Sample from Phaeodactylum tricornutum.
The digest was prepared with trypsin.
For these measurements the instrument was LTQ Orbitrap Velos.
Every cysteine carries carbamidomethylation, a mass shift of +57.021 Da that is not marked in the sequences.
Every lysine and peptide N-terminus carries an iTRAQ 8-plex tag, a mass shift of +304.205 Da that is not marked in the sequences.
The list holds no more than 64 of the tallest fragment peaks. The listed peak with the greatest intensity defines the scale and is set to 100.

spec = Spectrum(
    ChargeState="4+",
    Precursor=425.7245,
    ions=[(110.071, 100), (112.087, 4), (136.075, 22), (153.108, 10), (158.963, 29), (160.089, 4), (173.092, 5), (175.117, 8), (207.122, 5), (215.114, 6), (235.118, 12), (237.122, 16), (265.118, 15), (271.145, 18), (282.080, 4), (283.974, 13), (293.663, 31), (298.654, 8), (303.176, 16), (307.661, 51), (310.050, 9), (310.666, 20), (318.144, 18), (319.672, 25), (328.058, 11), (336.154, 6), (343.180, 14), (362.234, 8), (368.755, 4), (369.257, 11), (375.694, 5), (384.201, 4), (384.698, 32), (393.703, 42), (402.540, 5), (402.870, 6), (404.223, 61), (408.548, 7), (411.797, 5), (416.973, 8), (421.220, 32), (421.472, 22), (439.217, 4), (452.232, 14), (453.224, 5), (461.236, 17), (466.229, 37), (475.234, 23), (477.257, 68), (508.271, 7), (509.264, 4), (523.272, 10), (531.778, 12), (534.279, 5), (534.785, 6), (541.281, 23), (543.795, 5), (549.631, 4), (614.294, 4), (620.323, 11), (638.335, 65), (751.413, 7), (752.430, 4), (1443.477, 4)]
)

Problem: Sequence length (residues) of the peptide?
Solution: 13 residues.

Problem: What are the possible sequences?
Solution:
* GDHATYLPHTAGR [99%]

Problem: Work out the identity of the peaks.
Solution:
110.07: imm. H
477.26: b2
638.34: y6
404.22: y4
307.66: b3^2
393.70: b5^2
466.23: b6-H2O^2
384.70: b5-H2O^2
421.22: parent-H2O^4
319.67: y6^2
541.28: y5
475.23: b6^2
421.47: parent-NH3^4
136.08: imm. Y
310.67: y6-H2O^2
271.15: y5^2
318.14: ATY-H2O internal
237.12: TY-CO internal
303.18: y3
265.12: TY internal
343.18: b4^2
235.12: PH internal
531.78: b7^2
620.32: y6-H2O
523.27: y5-H2O
175.12: y1
362.23: b1
298.65: b3-H2O^2
408.55: y11^3
751.41: y7
508.27: y9^2
215.11: y2-NH3
336.15: ATY internal
534.79: y10-H2O^2
173.09: AT internal
207.12: PH-CO internal
543.80: y10^2
112.09: imm. R-NH3
509.26: b12^3

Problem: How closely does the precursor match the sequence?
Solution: The calculated m/z is 425.7259, so the error is -3.3 ppm.

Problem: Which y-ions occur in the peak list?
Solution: y1, y3, y4, y5, y6, y7, y9, y10 and y11.